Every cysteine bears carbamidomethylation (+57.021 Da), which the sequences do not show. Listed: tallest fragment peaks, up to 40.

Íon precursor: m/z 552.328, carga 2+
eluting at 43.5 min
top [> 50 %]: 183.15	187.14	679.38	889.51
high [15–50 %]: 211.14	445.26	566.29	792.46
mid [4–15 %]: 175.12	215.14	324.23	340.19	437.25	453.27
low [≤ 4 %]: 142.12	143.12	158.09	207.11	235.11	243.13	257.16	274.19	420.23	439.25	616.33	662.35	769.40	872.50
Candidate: TLPILEYVR
Confidence: 99%
Modifications: none
Bonds covered: 7 of 8
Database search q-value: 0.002
Observed mass: 1102.641 Da
Specificity: one end was not made by the enzyme
Fragment assignments: y1 at 175.12, y2 at 274.19, y3 at 437.25, y4 at 566.29, y5 at 679.38, y5(2+) at 340.19, y6 at 792.46, y7 at 889.51, y7(2+) at 445.26, b2 at 215.14, y1-17 at 158.09, y2-17 at 257.16, y3-17 at 420.23, y5-17 at 662.35, y7-17 at 872.50, a2 at 187.14, internal LP-28 at 183.15, internal LP at 211.14, internal LE at 243.13, internal LPI at 324.23, internal PILE at 453.27, internal PILEY at 616.33

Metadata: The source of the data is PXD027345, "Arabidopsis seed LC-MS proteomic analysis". Organism: Arabidopsis thaliana. Recorded for this sample: strain: Columbia-0; material: germinating seeds; genotype: wild type; extract: total protein, chloroform/methanol precipitation, tryptic digest. The proteins were cleaved with trypsin. Acquisition: HCD on Q Exactive HF.